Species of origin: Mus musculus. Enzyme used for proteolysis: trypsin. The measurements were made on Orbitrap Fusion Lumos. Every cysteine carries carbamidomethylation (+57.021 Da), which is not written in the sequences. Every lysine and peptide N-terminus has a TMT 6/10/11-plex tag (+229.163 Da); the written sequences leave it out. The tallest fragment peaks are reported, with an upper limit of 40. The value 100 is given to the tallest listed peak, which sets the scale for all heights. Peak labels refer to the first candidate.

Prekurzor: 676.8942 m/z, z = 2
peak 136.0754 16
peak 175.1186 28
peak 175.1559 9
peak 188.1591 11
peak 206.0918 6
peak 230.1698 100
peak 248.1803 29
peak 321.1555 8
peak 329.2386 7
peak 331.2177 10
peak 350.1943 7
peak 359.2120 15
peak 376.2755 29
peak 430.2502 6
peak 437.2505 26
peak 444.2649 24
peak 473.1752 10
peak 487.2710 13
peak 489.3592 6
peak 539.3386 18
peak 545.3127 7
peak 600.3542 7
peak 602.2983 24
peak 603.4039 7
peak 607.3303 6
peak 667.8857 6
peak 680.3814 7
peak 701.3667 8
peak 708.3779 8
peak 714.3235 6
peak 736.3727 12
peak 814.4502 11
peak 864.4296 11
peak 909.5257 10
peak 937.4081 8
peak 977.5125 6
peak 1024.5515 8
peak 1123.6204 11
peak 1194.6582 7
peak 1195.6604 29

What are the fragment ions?
376.2755 [y1+ +K], 489.3592 [y2+ +I], 909.5257 [y5+ +YEQ], 1024.5515 [y6+ +D], 329.2386 [b1+ +V], 444.2649 [b2+ +D], 607.3303 [b3+ +Y], 736.3727 [b4+ +E], 864.4296 [b5+ +Q], 977.5125 [b6+ +I], 708.3779 [a4+], 667.8857 [precursor-H2O++], 136.0754 [immonium Y], 230.1698 [whole tag]

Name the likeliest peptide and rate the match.
VDYEQIK
Conf.: 99%
Also possible: n/a